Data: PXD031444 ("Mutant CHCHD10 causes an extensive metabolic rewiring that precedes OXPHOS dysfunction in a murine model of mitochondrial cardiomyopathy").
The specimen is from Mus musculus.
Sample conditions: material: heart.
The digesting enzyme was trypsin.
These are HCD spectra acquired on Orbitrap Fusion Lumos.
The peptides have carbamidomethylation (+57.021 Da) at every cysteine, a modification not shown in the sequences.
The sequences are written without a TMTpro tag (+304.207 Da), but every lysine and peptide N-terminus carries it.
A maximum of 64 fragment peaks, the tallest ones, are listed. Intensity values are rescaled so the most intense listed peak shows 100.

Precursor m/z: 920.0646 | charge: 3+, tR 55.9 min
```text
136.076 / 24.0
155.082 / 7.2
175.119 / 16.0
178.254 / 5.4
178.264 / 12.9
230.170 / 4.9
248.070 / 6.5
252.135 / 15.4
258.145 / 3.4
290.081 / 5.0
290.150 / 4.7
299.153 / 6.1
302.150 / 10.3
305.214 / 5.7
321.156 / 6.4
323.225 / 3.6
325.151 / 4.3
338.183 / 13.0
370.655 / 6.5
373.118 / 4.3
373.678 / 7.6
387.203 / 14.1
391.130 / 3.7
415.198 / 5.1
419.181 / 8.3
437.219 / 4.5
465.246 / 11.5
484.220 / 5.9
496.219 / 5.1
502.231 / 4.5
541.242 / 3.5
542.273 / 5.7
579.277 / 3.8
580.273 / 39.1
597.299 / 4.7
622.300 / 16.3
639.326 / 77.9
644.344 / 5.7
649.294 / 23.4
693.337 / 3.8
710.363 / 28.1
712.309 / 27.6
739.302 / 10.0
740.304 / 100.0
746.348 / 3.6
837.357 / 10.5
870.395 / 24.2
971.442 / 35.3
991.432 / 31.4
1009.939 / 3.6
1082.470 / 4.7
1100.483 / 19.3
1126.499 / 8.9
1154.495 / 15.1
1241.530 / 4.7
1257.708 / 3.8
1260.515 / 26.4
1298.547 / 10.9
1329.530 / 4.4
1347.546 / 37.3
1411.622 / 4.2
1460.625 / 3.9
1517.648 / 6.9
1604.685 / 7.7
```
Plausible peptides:
1) CDCPPGYSGLSCETCAPGFYR, very high, 99%
Formula: C110[13C]7H173N29[15N]2O38S4 | Monoisotopic mass: 2757.1616 Da | Precursor mass error: +3.8 ppm | Matched intensity: 82% | Bond coverage: 18 of 20 | Source protein: Laminin subunit alpha-2 (Lama2, Q60675) | Residues: 1376-1396 | Taxon: Mus musculus | Observed mass: 2757.172 Da
Annotated peaks: 740.304: b3, 639.326: y5, 580.273: b2, 1347.546: y11, 971.442: y8, 991.432: b6, 710.363: y6, 712.309: a3, 1260.515: y10, 870.395: y7, 136.076: imm(Y), 1100.483: y9, 622.300: y5-NH3, 175.119: y1, 252.135: int(PPG), 1154.495: b7, 338.183: y2, 465.246: b1, 1298.547: b9, 837.357: b4, 302.150: int(PGF), 1126.499: a7, 1604.685: y14, 155.082: int(PG), 1517.648: y13, 248.070: int(SC), 321.156: y2-NH3, 542.273: y4, 305.214: whole tag, 415.198: int(PPGY), 290.081: int(CE), 1241.530: b8, 1082.470: y9-H2O, 502.231: int(PPGYS), 1329.530: y11-H2O, 373.118: int(DCP), 1411.622: b10, 1460.625: y12, 693.337: y6-NH3, 391.130: int(CET), 1009.939: y18^2, 258.145: int(SGL)